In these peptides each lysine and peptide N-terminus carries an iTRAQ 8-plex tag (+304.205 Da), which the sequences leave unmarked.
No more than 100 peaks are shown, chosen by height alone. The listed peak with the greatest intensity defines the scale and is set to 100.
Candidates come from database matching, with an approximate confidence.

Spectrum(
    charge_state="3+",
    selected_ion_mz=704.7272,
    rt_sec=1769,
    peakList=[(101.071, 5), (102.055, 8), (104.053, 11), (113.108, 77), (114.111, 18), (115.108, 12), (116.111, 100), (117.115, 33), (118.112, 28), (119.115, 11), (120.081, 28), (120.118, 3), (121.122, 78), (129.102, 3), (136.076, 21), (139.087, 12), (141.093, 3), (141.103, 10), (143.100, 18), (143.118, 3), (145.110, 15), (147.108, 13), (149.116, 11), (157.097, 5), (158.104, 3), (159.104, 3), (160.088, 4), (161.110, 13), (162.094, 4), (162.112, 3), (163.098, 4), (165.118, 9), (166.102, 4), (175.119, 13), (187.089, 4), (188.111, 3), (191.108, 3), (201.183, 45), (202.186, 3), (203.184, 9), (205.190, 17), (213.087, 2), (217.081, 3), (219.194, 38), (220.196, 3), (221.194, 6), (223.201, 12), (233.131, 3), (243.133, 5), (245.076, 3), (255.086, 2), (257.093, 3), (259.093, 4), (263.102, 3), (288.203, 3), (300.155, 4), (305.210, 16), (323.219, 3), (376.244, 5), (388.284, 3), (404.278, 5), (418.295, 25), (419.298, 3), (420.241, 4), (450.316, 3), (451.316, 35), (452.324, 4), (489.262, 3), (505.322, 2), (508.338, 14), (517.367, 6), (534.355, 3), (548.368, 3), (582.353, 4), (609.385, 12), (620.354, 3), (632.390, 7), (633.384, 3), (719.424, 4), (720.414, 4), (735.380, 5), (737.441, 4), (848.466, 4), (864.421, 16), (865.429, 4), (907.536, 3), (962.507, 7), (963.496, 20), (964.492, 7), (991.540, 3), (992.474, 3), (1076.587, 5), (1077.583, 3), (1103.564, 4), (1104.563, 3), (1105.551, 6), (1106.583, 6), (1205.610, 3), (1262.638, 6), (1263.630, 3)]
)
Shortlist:
1. LSDDEVLEGLQTGK, 99%
Modified residues: only the fixed ones
Backbone bonds with an ion: 12 of 13
Protein: Inactive tyrosine-protein kinase 7 (A0A3Q1GTA4)
Location: 988-1001
Observed mass: 2111.160 Da
Assignments:
- Imm-Q, 101.071
- Imm-E, 102.055
- tag reporter, 113.108
- tag reporter, 114.111
- tag reporter, 115.108
- tag reporter, 116.111
- tag reporter, 117.115
- tag reporter, 118.112
- tag reporter, 119.115
- tag reporter, 120.118
- tag reporter, 121.122
- internal-LEG, 300.155
- intact tag, 305.210
- b1, 418.295
- b1 13C, 419.298
- y1, 451.316
- b2, 505.322
- y2, 508.338
- y3, 609.385
- b3, 620.354
- y4-NH3, 720.414
- b4, 735.380
- y4, 737.441
- b5, 864.421
- b5 13C, 865.429
- b6, 963.496
- b6 13C, 964.492
- b8, 1205.610
- b9, 1262.638
- b9 13C, 1263.630
Likely co-fragmented peptide: LVDSENFDEYM[Oxidation]K [z=3] - b3 632.390, b4 719.424, b5 848.466, b6 962.507

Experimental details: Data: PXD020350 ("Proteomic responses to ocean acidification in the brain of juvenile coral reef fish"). The biological material was derived from Acanthochromis polyacanthus. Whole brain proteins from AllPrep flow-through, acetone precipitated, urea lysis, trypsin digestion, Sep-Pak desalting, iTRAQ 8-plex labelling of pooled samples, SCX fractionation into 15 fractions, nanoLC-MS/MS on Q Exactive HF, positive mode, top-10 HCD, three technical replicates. Sample conditions: material: whole brain; time: juvenile, 5 weeks old; extract: protein, tryptic peptides, SCX fractionated; mixed channels: control and elevated CO2 (short-term, long-term, inter-generational) for sensitive and tolerant parental phenotypes. Proteins were proteolysed with trypsin. Data acquired on Q Exactive HF.